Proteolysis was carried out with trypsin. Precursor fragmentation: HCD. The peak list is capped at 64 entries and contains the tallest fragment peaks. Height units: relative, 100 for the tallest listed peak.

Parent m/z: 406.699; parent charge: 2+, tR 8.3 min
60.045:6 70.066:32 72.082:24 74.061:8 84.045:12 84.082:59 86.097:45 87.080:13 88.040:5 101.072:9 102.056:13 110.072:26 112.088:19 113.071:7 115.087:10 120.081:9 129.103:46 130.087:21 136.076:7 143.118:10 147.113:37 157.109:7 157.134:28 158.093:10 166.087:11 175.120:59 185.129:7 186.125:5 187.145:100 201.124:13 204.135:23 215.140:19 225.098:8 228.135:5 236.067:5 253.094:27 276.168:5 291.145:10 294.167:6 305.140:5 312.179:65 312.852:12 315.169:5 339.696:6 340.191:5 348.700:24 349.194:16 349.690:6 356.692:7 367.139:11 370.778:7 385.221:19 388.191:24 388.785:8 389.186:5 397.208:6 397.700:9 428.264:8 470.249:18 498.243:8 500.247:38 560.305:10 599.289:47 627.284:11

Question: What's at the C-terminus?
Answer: It is lysine (K).

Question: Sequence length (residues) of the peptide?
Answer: Its length is 7 residues.

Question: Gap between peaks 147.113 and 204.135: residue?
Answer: For a gap of 57.022, the match is glycine (G), with residue mass 57.021.

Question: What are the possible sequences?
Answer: DHNIEGK, 90%

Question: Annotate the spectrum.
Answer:
y_1 147.113
y_2 204.135
y_5 560.305
b_2 253.094
b_3 367.139
y_1-18 129.103
y_1-17 130.087
y_2-18 186.125
y_3-18 315.169
a_1 88.040
a_2 225.098
Imm-E-18 84.045
Imm-K-17 84.082
Imm-L/I 86.097
Imm-E 102.056
Imm-H 110.072

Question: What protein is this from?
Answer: Phospholipase A-2-activating protein (PLAA, Q9Y263), residues 716 to 722.

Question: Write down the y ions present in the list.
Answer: y1, y2 and y5.